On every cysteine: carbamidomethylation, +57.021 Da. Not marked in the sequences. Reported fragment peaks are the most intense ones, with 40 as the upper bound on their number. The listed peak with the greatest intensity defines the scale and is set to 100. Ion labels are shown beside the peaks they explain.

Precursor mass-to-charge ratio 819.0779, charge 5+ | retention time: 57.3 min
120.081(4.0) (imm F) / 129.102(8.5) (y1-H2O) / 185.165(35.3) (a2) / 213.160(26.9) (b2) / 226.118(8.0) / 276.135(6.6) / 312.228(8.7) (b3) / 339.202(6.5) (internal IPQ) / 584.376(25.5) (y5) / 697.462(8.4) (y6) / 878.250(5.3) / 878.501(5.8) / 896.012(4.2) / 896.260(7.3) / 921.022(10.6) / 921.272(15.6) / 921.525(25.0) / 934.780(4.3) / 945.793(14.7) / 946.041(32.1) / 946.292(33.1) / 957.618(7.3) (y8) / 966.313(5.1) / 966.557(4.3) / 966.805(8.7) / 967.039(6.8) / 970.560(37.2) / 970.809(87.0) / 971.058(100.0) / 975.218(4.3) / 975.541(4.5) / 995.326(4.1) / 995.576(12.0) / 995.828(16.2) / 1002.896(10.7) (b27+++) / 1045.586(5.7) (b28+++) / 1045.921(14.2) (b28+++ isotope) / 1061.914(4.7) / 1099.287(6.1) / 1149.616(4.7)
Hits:
#1 IVVVTAGVRQQEGESRLNLVQRNVNVFKFIIPQIVK: 0.60

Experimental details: This one is from Homo sapiens. Cleavage enzyme: trypsin. The data were collected using HCD fragmentation.